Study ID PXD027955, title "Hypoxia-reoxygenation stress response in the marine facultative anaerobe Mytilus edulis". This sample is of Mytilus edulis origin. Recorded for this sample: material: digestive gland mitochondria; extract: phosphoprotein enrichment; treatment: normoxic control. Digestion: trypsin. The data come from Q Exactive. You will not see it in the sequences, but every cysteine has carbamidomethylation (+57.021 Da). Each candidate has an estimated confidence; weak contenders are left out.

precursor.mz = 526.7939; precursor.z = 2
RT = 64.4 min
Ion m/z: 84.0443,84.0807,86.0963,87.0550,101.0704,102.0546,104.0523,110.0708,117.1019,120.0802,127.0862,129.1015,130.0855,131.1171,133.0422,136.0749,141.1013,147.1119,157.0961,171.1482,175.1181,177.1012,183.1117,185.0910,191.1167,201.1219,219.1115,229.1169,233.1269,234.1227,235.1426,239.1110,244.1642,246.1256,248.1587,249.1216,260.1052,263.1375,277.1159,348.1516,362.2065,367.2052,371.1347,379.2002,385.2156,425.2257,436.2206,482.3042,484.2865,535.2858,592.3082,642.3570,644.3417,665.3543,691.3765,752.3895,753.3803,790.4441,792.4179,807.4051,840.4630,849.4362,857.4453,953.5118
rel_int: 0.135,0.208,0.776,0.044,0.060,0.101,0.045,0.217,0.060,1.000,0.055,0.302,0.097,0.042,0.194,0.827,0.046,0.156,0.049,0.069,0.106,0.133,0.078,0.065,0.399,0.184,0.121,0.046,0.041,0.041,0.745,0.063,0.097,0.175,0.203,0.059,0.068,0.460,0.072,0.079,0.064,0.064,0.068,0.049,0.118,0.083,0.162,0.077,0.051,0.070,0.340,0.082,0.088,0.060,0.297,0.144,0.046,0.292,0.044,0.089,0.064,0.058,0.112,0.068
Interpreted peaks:
- 84.0807: imm K-NH3
- 104.0523: imm M
- 129.1015: y1-H2O
- 130.0855: y1-NH3
- 136.0749: imm Y
- 147.1119: y1
- 235.1426: a2
- 248.1587: y2
- 263.1375: b2
- 362.2065: b3
- 379.2002: y3
- 436.2206: y4
- 535.2858: y5
- 592.3082: y6
- 691.3765: y7
- 790.4441: y8
- 953.5118: y9
Interpretation: VYVVGVGMTK [secure, 99%]
Modified residues: none | Precursor error: -0.3 ppm | Explained intensity: 43% | Cleavages seen: 9 of 9 | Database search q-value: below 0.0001 | From protein: Sterol carrier protein 2 (MEDL_47350, A0A8S3TTA5) | Neutral mass: 1051.573 Da | Order not fixed by the main ion series: none